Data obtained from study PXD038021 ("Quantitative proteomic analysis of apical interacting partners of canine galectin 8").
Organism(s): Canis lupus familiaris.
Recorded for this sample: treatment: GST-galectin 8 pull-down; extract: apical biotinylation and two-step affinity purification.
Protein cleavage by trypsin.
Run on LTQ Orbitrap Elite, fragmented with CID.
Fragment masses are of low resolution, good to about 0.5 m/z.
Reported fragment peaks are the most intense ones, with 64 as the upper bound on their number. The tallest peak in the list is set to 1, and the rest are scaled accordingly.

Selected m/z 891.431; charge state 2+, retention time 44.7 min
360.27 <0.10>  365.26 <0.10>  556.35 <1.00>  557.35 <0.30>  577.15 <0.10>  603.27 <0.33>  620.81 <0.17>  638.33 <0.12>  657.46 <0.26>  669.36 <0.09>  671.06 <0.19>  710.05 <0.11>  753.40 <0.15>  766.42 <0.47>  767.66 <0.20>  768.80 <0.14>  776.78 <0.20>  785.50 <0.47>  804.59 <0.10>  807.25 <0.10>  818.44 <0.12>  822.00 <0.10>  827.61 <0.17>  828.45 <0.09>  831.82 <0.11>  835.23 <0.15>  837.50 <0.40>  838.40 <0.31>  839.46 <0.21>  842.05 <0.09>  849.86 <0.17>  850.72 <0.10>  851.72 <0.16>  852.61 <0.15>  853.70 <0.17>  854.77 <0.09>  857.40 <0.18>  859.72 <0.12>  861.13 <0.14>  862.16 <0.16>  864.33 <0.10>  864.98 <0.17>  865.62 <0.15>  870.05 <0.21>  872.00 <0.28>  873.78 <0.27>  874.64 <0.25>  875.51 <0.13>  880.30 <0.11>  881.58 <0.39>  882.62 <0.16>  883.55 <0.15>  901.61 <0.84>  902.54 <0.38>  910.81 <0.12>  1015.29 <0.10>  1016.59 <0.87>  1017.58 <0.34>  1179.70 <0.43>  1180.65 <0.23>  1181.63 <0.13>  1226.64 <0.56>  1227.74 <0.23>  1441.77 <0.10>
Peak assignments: 360.27 y3, 556.35 y5, 557.35 y5 M+1, 603.27 b5, 657.46 y6, 766.42 b6, 785.50 y13(2+), 804.59 y7, 835.23 y14(2+), 881.58 b7, 901.61 y8, 902.54 y8 M+1, 1016.59 y9, 1017.58 y9 M+1, 1179.70 y10, 1180.65 y10 M+1, 1226.64 b10, 1227.74 b10 M+1, 1441.77 y12
Candidates, best first:
1) IVQDFYDPM[Oxidation]TPVNAR, 99%
Mods: oxidation on M9
Elemental formula: C79H120N20O25S
Monoisotopic mass: 1780.8454 Da
Bonds covered: 10 of 14
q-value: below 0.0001
Observed mass: 1780.847 Da
Order not fixed by the main ion series: D4-F5, P11-V12, N13-R15